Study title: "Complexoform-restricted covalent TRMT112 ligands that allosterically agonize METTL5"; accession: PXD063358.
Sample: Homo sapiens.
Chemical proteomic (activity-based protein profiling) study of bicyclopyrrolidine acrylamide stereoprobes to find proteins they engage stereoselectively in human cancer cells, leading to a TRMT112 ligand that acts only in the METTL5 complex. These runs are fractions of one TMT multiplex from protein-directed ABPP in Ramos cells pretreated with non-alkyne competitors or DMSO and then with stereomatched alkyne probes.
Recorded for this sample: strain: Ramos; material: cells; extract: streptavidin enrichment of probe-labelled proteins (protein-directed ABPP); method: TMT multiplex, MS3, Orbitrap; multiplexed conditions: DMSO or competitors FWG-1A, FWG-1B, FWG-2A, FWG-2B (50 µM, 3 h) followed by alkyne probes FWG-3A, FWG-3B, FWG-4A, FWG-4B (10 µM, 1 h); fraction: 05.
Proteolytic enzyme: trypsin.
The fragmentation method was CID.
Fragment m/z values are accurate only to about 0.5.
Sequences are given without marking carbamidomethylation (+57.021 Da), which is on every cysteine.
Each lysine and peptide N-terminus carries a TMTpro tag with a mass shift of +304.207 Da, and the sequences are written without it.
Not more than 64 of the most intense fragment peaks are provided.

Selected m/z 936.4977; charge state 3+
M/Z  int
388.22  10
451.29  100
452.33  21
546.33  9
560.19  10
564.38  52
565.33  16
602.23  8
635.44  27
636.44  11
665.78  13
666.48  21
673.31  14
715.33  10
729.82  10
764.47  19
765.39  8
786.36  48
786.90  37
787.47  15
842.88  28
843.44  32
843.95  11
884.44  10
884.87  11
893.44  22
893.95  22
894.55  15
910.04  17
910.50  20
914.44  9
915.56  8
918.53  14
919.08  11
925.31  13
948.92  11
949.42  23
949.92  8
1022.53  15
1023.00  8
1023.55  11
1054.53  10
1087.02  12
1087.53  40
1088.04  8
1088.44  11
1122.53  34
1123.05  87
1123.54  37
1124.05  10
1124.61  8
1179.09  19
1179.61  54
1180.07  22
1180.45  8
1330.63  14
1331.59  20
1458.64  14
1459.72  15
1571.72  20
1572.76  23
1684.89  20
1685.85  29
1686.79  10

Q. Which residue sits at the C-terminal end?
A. Lysine (K).

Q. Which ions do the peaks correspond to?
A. 451.29 y1 +K, 564.38 y2 +L, 635.44 y3 +A, 764.47 y4 +E, 1022.53 y6 +EE, 1123.54 y7 +T, 925.31 b5, 1054.53 b6 +E, 1330.63 b8 +YL, 1458.64 b9 +Q, 729.82 b9++, 1571.72 b10 +I, 786.36 b10++, 1684.89 b11 +I, 843.44 b11++, 893.95 b12++ +T, 1023.00 b14++ +EE, 1087.53 b15++ +E, 1122.53 b16++ +A, 546.33 y2-H2O, 884.44 b12-H2O++, 948.92 b13-H2O++, 452.33 y1 iso1, 565.33 y2 iso1, 636.44 y3 iso1, 765.39 y4 iso1, 1572.76 b10 iso1

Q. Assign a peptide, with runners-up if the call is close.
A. EFQSEEYLQIITEEEALK
Conf.: 99%
Not ruled out: none

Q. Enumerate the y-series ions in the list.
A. y1, y2, y3, y4, y6 and y7.

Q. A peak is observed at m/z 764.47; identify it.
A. m/z 764.47 is due to y4, that is, the last 4 residues (EALK), charge 1+.